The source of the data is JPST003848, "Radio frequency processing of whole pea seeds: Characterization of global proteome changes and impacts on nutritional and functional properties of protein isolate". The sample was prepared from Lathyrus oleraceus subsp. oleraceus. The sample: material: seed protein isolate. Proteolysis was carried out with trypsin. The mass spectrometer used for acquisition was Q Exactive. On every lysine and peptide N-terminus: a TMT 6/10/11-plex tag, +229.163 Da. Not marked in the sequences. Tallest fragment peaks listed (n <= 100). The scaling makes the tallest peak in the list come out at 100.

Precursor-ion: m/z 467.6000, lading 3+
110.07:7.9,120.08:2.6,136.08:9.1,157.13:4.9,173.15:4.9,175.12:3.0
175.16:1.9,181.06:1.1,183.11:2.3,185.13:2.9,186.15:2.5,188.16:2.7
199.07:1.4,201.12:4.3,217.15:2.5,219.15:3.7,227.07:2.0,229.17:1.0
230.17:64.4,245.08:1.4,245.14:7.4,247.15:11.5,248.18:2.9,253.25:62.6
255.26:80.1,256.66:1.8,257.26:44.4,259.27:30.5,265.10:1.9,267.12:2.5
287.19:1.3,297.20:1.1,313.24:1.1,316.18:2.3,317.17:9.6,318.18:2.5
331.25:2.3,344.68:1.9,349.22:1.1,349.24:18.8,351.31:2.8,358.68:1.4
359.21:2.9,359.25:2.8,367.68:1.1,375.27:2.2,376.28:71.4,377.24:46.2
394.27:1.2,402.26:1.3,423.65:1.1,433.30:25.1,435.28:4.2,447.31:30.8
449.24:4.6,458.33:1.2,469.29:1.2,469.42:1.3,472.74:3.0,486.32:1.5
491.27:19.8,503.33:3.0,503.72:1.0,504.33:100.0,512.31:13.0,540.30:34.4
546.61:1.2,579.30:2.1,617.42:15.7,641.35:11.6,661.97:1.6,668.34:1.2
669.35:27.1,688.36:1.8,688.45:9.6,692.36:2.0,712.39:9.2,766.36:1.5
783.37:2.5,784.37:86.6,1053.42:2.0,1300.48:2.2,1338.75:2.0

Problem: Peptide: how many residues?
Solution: The peptide is 8 residues long.

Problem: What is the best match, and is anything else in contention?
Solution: FYEDLGAK, secure, 99%

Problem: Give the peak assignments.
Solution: 376.28 -> y(1), 447.31 -> y(2), 504.33 -> y(3), 617.42 -> y(4), 377.24 -> b(1), 540.30 -> b(2), 669.35 -> b(3), 784.37 -> b(4), 359.25 -> y(1)-NH3, 486.32 -> y(3)-H2O, 766.36 -> b(4)-H2O, 349.24 -> a(1), 512.31 -> a(2), 641.35 -> a(3), 227.07 -> int(ED-H2O), 245.08 -> int(ED), 120.08 -> immonium F, 136.08 -> immonium Y, 230.17 -> whole tag

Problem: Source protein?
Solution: N-acetyltransferase domain-containing protein (KIW84_062917, A0A9D4W7K5, Pisum sativum), residues 204 to 211.

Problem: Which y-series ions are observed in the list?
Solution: y1, y2, y3 and y4.